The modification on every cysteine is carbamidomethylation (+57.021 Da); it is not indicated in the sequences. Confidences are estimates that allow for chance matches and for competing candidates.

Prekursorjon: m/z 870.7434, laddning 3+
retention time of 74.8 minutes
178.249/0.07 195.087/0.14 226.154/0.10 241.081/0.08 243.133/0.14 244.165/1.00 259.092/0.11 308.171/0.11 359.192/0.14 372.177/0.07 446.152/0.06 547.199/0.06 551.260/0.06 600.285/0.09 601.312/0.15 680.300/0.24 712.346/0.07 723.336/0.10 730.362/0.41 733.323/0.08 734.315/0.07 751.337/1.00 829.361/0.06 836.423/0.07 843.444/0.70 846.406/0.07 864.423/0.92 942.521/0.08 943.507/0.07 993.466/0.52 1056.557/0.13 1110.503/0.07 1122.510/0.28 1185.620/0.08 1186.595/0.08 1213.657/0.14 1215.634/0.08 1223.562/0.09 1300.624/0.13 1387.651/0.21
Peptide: GHLQDEAIEETSDENVIEEIDPK
Conf.: almost certain
Mods: none
Precursor mass error: +4.0 ppm
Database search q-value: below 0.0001
Protein: Protein GrpE (grpE, P63191)
Residues: 37-59
Protein's organism: Staphylococcus aureus
Precursor neutral mass: 2609.208 Da
Residues the ladder does not order: G1-H2, Q4-D5, E19-I20, P22-K23
Fragment ions:
195.087 b2
226.154 y2-H2O
241.081 internal EE-H2O
243.133 internal IE
244.165 y2
259.092 internal EE
308.171 b3
359.192 y3
372.177 internal IEE
446.152 internal SDEN
551.260 b5
601.312 y5
680.300 b6
712.346 y6-H2O
730.362 y6
733.323 b7-H2O
734.315 b7-NH3
751.337 b7
836.423 a8
843.444 y7
846.406 b8-H2O
864.423 b8
942.521 y8
993.466 b9
1056.557 y9
1122.510 b10
1185.620 y10
1223.562 b11
1300.624 y11
1387.651 y12

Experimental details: Taxonomy: Staphylococcus aureus. Digestion protease: trypsin. What were the spectra measured on? Orbitrap Fusion Lumos.